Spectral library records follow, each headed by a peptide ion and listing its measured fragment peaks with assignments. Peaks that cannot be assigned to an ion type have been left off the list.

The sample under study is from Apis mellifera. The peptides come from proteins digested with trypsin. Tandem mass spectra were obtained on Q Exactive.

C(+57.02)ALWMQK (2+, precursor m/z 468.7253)
Mz:129.102 i:72 ann:y1-H2O
Mz:130.086 i:32 ann:y1-NH3
Mz:133.043 i:37 ann:a1
Mz:147.113 i:35 ann:y1
Mz:204.080 i:100 ann:a2
Mz:232.075 i:48 ann:b2
Mz:257.160 i:28 ann:y2-H2O
Mz:258.144 i:52 ann:y2-NH3
Mz:275.171 i:23 ann:y2
Mz:345.160 i:43 ann:b3
Mz:406.211 i:51 ann:y3
Mz:592.290 i:47 ann:y4
Mz:705.376 i:37 ann:y5
Confidence: secure